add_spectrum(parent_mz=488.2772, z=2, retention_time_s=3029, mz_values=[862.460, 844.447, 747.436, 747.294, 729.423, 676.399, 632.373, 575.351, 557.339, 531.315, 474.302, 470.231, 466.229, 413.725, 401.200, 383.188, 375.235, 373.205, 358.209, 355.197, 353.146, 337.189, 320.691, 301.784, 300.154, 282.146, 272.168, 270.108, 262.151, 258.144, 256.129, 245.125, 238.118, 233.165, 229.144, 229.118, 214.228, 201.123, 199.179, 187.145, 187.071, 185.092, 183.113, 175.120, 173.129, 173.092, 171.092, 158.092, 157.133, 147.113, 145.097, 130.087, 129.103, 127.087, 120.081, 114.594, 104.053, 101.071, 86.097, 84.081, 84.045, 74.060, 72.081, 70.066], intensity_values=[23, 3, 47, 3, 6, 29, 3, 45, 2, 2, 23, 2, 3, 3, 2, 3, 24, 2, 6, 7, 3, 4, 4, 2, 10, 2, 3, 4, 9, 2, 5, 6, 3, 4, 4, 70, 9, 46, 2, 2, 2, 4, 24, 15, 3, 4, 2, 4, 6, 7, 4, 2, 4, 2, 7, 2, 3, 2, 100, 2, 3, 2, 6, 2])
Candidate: LDATTVLSR
Confidence in the match: 0.99
Modified residues: none
Elemental formula: C41H74N12O15
Mass error: +0.2 ppm
Intensity explained: 78%
Cleavages seen: 8 of 8
Precursor neutral mass: 974.540 Da
What each peak is: 175.12: y1; 262.15: y2; 375.24: y3; 474.30: y4; 575.35: y5; 676.40: y6; 747.44: y7; 862.46: y8; 229.12: b2; 300.15: b3; 401.20: b4; 158.09: y1-17; 245.13: y2-17; 358.21: y3-17; 229.14: y4-17(2+); 557.34: y5-18; 729.42: y7-18; 844.45: y8-18; 282.15: b3-18; 383.19: b4-18; 201.12: a2; 373.21: a4; 145.10: int(AT-28); 173.09: int(AT); 187.07: int(DA); 72.08: immonium V; 74.06: immonium T; 86.10: immonium L/I

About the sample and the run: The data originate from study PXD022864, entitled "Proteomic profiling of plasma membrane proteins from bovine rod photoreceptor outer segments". The study covers Bos taurus and Mus musculus. Sample conditions: material: retina serial section; section number: 3. Proteins were digested with trypsin. How were the spectra acquired? On Q Exactive HF, using HCD.